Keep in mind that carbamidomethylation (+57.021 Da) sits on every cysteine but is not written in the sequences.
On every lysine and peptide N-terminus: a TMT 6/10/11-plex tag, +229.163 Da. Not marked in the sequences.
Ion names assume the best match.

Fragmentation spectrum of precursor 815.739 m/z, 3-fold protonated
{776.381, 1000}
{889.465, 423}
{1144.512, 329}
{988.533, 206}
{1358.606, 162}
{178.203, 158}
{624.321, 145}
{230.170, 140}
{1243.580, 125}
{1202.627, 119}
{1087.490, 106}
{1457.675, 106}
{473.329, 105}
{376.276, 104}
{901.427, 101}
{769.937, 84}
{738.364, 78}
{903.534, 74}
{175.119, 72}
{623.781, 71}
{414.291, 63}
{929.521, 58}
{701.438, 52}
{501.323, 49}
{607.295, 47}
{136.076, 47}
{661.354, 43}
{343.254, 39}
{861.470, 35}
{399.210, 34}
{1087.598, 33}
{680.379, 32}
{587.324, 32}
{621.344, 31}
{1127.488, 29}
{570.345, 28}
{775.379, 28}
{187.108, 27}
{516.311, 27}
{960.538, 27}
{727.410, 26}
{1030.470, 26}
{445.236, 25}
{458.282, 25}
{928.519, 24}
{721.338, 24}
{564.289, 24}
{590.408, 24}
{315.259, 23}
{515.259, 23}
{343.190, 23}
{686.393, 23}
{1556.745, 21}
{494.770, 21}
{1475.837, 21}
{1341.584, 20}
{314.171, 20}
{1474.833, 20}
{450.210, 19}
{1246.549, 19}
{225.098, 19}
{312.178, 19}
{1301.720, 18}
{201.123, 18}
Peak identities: 136.076 Imm-Y | 175.119 y1+ | 225.098 int(SH) | 230.170 intact tag | 312.178 y2+ | 314.171 int(VVD) | 315.259 a1+ | 343.254 b1+ | 399.210 y3+ | 414.291 b2+ | 450.210 int(PQSH) | 473.329 a3+ | 501.323 b3+ | 607.295 y5-NH3+ | 624.321 y5+ | 661.354 b4+ | 721.338 y6-NH3+ | 738.364 y6+ | 776.381 b5+ | 861.470 a6+ | 889.465 b6+ | 901.427 y7+ | 960.538 a7+ | 988.533 b7+ | 1030.470 y8+ | 1087.490 y9+ | 1087.598 b8+ | 1127.488 y10-NH3+ | 1144.512 y10+ | 1202.627 b9+ | 1243.580 y11+ | 1341.584 y12-NH3+ | 1358.606 y12+ | 1457.675 y13+ | 1556.745 y14+
ID: LASCDIVVDVGGEYNPQSHR (near certain)
Mods: only the fixed ones | Molecular formula: C101[13C]4H166N29[15N]O35S | Theoretical neutral mass: 2444.1957 Da | Matched intensity: 77% | Bond coverage: 18 of 19 | Organism: Mus musculus | Precursor neutral mass: 2444.195 Da | Residues the ladder does not order: P16-Q17

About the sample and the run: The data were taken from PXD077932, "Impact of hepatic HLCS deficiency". Origin (species): Mus musculus. Recorded for this sample: run type: fraction series; material: liver; genotype: Hlcs floxed; time: 24 h fasted; tmt mix: eGFP-injected control and iCre-injected Hlcs liver knockout; fraction: 15. Cleaved with trypsin. MS instrument: Orbitrap Fusion Lumos | fragmentation: HCD.